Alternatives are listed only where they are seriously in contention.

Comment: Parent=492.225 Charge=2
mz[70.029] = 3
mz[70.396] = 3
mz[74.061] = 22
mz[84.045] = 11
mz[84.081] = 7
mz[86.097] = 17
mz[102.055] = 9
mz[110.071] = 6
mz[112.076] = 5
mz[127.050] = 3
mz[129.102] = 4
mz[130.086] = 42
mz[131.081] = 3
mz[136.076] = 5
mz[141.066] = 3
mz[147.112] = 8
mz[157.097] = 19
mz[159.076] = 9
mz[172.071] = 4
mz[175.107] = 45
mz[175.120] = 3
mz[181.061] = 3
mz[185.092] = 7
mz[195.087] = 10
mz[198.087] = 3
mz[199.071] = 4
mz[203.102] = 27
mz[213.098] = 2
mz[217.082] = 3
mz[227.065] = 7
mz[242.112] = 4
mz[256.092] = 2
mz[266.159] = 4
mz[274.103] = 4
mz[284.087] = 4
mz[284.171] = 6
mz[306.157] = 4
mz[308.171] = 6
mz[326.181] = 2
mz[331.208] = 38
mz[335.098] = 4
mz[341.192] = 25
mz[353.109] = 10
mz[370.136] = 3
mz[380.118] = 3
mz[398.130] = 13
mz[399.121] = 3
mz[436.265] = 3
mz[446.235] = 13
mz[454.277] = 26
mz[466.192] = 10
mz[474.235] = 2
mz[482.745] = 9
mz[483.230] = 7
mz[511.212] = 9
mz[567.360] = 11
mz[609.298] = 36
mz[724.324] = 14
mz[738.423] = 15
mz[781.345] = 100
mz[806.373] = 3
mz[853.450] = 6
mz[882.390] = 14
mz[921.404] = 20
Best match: TTGDYDGVR (0.99)
Modified residues: none
Formula: C40H62N12O17
Monoisotopic mass: 982.4356 Da
Explained intensity: 51%
Bond coverage: 7 of 8
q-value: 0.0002
Protein match: Putative auto-transporter adhesin, head GIN domain (SAMN05444388_115106, A0A1M5V383)
Residues: 37-45
Assignments: 74.06: a1 | 129.10: int. GV-CO | 131.08: int. TG-CO | 136.08: immonium Y | 141.07: int. TG-H2O | 157.10: int. GV | 159.08: int. TG | 175.11: a2 | 175.12: y1 | 185.09: b2-H2O | 203.10: b2 | 242.11: b3-H2O | 256.09: int. TGD-H2O | 274.10: int. TGD | 331.21: y3 | 446.24: y4 | 609.30: y5 | 724.32: y6 | 781.35: y7 | 882.39: y8

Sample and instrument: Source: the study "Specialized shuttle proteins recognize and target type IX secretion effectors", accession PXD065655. Sample from Flavobacterium johnsoniae. Cells cross-linked with DSSO, lysed in DDM, anti-GFP agarose pull-down, short SDS-PAGE stacking, in-gel trypsin digest; nanoLC C18 50 cm, Q Exactive Plus, data-dependent top-10 HCD, label-free quantification. Experimental condition: strain: CJ1827 (streptomycin-resistant derivative of ATCC 17061); material: cell lysate; medium: Casitone Yeast Extract (CYE); extract: anti-GFP co-immunoprecipitation after DSSO cross-linking. Protein cleavage by trypsin. These spectra were measured on Q Exactive Plus. Processing: isotope clusters collapsed and converted to charge 1; other peaks left as measured.